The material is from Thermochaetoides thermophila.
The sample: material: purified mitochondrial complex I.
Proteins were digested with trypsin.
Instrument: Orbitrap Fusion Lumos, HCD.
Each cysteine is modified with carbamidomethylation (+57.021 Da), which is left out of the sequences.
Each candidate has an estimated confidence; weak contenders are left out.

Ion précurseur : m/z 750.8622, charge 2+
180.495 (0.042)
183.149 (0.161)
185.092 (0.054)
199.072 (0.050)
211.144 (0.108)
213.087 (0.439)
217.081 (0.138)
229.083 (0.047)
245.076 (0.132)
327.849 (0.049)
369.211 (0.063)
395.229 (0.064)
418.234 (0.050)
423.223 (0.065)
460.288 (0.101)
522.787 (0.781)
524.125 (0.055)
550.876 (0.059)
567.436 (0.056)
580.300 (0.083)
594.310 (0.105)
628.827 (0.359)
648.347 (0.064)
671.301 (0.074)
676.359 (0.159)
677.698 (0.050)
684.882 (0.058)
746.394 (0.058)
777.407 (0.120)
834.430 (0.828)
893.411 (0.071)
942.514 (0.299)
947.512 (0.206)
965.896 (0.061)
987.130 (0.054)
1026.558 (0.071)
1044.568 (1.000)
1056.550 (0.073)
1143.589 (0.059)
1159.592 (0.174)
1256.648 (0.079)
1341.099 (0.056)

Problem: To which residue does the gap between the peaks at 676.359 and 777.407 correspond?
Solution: Peak-to-peak difference 101.048; matches threonine (T), residue mass 101.048.

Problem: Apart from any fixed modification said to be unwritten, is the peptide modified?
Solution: Modifications to report: none.

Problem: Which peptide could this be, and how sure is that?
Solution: DEPDPLGTTDSVVR
Certainty: 0.99
Not ruled out: none

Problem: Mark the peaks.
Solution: 183.15 is int(PL-CO), 185.09 is int(PD-CO), 211.14 is int(PL), 213.09 is int(PD), 217.08 is a2, 245.08 is b2, 369.21 is int(PLGT), 423.22 is int(PDPL), 460.29 is y4, 522.79 is y10(2+), 580.30 is y11(2+), 628.83 is y12(2+), 676.36 is y6, 777.41 is y7, 834.43 is y8, 947.51 is y9, 1026.56 is y10-H2O, 1044.57 is y10, 1159.59 is y11, 1256.65 is y12

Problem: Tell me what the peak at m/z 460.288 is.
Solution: What appears at m/z 460.288 is y4, namely the last 4 residues (SVVR), charge 1+.

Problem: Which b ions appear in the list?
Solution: b2.